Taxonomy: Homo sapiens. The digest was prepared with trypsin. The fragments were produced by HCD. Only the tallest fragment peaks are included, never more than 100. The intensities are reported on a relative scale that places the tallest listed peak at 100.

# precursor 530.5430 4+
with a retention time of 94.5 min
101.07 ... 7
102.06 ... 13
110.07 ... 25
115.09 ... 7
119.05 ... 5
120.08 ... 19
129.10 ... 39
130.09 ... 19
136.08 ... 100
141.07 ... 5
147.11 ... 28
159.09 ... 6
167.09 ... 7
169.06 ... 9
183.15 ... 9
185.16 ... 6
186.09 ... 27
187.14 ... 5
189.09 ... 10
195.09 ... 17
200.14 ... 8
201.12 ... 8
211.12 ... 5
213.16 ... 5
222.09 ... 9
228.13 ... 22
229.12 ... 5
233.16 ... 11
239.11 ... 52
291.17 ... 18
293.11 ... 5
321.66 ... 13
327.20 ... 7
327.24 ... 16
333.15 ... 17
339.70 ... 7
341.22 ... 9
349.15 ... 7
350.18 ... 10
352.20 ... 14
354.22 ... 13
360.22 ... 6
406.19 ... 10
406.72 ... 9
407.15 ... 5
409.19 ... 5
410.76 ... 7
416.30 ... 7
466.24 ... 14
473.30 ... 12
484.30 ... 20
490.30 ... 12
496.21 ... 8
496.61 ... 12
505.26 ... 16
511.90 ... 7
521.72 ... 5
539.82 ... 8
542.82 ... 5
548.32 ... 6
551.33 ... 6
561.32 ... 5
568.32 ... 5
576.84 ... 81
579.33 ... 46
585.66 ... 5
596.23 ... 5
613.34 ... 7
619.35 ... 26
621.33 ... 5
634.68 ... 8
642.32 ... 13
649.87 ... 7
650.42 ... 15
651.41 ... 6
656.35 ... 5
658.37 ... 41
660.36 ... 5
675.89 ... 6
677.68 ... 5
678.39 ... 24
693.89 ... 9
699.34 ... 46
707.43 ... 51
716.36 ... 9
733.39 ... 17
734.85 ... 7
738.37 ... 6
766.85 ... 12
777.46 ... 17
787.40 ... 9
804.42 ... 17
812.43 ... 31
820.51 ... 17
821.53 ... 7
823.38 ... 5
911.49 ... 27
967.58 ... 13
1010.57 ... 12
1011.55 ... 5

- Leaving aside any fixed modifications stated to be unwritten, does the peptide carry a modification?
  No, none.

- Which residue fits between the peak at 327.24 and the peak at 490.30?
  Here the gap is 163.06, a match for tyrosine (Y) with its residue mass of 163.06.

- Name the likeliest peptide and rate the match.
  KVVYENAYGQFIGPHRIK - near certain

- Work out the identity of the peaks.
  immonium Q at 101.07, immonium E at 102.06, immonium H at 110.07, immonium F at 120.08, y1-18 at 129.10, y1-17 at 130.09, immonium Y at 136.08, y1 at 147.11, internal NA at 186.09, y3-17^2 at 200.14, internal YE at 293.11, b3 at 327.24, internal GQF at 333.15, internal NAY at 349.15, y6^2 at 354.22, internal YEN at 407.15, y7^2 at 410.76, y3 at 416.30, y8^2 at 484.30, b4 at 490.30, internal YGQF at 496.21, y9-17^2 at 539.82, y9^2 at 548.32, y10-17^2 at 568.32, y10^2 at 576.84, b5 at 619.35, y11^2 at 658.37, y12^2 at 693.89, y6 at 707.43, b6-17 at 716.36, b6 at 733.39, b7-17 at 787.40, b7 at 804.42, y7 at 820.51, y8 at 967.58

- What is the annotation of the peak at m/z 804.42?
  The ion observed at m/z 804.42 is b7. It represents the first 7 residues (KVVYENA), charge 1+.

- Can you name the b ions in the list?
  b3, b4, b5, b6 and b7.